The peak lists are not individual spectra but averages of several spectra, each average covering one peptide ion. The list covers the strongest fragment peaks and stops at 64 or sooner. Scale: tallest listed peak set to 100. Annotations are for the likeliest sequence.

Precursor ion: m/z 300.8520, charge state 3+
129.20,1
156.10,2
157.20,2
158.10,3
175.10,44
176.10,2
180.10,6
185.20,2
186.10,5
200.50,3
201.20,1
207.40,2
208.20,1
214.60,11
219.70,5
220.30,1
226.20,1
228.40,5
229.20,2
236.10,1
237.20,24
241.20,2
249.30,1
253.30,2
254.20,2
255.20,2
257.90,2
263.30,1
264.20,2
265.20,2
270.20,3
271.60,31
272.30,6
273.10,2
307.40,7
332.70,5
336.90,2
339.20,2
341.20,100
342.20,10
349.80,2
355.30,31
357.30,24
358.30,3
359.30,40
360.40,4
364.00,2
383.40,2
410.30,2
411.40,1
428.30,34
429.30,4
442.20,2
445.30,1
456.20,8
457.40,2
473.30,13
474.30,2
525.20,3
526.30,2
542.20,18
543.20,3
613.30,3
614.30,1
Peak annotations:
m/z 175.10: y1 +R
m/z 359.30: y3 +AL
m/z 180.10: y3++
m/z 473.30: y4 +N
m/z 237.20: y4++
m/z 428.30: b3 +KLW
m/z 214.60: b3++
m/z 542.20: b4 +N
m/z 271.60: b4++
m/z 613.30: b5 +A
m/z 158.10: y1-NH3
m/z 270.20: y2-H2O
m/z 341.20: y3-H2O
m/z 410.30: b3-H2O
m/z 360.40: y3 13C
m/z 429.30: b3 13C
m/z 474.30: y4 13C
m/z 543.20: b4 13C
m/z 614.30: b5 13C
Peptide matches:
1. KLWNALR [probable]
Chemical formula: C42H69N13O9 | Calculated monoisotopic mass: 899.5341 Da | Matched intensity: 67% | Bond coverage: 4 of 6 | From protein: Cytochrome c-type protein TorC (torC, P33226)

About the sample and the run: The sample was prepared from Escherichia coli. How were the ions fragmented? By CID. Fragment m/z values are accurate only to about 0.5.